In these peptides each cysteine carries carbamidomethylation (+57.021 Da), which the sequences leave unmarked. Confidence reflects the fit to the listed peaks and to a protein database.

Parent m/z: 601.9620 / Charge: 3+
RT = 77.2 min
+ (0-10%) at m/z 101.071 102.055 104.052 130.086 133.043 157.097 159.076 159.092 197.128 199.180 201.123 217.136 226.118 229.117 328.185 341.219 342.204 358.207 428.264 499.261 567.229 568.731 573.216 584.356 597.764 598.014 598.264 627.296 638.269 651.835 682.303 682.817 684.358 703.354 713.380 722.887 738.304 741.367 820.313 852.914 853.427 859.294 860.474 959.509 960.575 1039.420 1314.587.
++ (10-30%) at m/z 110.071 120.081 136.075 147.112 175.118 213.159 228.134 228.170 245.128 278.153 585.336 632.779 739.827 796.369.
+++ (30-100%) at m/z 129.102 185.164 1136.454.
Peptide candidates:
- VLLDVKPWDDETDMK (very high, 99%)
Modified residues: none
Theoretical neutral mass: 1802.8761 Da
Bond coverage: 8 of 14
Order not fixed by the main ion series: D4-V5, P7-D9, D10-D13
Ions assigned: 129.102 [y1-H2O+] | 1136.454 [y9+] | 185.164 [a2+] | 796.369 [y13++] | 213.159 [b2+] | 278.153 [y2+] | 632.779 [y10++] | 147.112 [y1+] | 739.827 [y12++] | 102.055 [imm. E] | 568.731 [y9++] | 852.914 [y14++] | 342.204 [internal-LLD] | 159.092 [imm. W] | 104.052 [imm. M] | 328.185 [internal-LDV] | 738.304 [y6+] | 130.086 [y1-NH3+]

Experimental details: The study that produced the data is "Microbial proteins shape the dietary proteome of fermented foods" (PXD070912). Sample conditions: material: tempeh; extract: SDS lysate, S-Trap tryptic peptides. The enzyme used for digestion was trypsin. For these measurements the instrument was Orbitrap Exploris 480 and fragmentation was done by HCD.